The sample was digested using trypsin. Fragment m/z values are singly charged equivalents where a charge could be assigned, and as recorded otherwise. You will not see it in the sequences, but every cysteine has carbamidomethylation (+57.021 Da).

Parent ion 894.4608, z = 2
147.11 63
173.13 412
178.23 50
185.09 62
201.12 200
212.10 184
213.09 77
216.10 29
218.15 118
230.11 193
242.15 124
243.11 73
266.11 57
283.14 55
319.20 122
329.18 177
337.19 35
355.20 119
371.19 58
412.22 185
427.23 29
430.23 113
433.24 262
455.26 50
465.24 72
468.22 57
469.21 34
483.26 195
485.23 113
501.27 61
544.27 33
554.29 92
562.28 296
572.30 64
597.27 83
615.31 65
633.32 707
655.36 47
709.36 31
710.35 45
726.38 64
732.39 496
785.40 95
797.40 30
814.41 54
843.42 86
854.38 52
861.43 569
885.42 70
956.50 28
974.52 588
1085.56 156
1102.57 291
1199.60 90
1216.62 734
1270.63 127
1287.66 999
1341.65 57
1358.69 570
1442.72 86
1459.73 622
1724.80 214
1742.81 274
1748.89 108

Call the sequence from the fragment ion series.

Taking the precursor at m/z 894.4608 with its charge of 2+, we get a neutral mass of 1786.907 Da.

y ladder, read from the C-terminal end, beginning with water plus a proton (19.018):
y1 147.11: +128.09 = K
y2 218.15: +71.04 = A
y3 319.20: +101.05 = T
y4 433.24: +114.04 = N
y5 562.28: +129.04 = E
y6 633.32: +71.04 = A
y7 732.39: +99.07 = V
y8 861.43: +129.04 = E
y9 974.52: +113.09 = L/I
y10 1102.57: +128.05 = Q
y11 1216.62: +114.05 = N
y12 1287.66: +71.04 = A
y13 1358.69: +71.03 = A
y14 1459.73: +101.04 = T
Step from the last y ion to MH+: 328.18 = an open gap

Reading the b ions from the N-terminus, with a proton (1.007) as the start:
b2 201.12: +200.11 = a gap that could be L/I + S, or T + V
b3 329.18: +128.06 = Q
b4 430.23: +101.05 = T
b5 501.27: +71.04 = A
b6 572.30: +71.03 = A
b8 814.41: +242.11 = a gap that could be E + L/I, or N + Q

Sequence with mass gaps: {200.11}QTAANQLEVAENTAK. Mass does not tell L from I, so L stands for either.

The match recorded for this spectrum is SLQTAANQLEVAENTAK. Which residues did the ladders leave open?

SL weighs 200.116, for the gap of 200.11.
Peptide mass: 1786.906 Da (calculated).

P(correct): 99%
Fragment ions: 147.11 -> y1; 218.15 -> y2; 319.20 -> y3; 433.24 -> y4; 562.28 -> y5; 633.32 -> y6; 732.39 -> y7; 861.43 -> y8; 974.52 -> y9; 1102.57 -> y10; 1216.62 -> y11; 1287.66 -> y12; 1358.69 -> y13; 1459.73 -> y14; 201.12 -> b2; 329.18 -> b3; 430.23 -> b4; 501.27 -> b5; 572.30 -> b6; 814.41 -> b8; 544.27 -> y5-H2O; 615.31 -> y6-H2O; 843.42 -> y8-H2O; 956.50 -> y9-H2O; 1085.56 -> y10-NH3; 1199.60 -> y11-NH3; 1270.63 -> y12-NH3; 1341.65 -> y13-NH3; 1442.72 -> y14-NH3; 785.40 -> y15-H2O²⁺; 412.22 -> b4-H2O; 483.26 -> b5-H2O; 554.29 -> b6-H2O; 173.13 -> a2; 212.10 -> internal QT-H2O; 216.10 -> internal NT; 230.11 -> internal QT; 242.15 -> internal LQ; 243.11 -> internal NQ; 371.19 -> internal QLE; 485.23 -> internal NQLE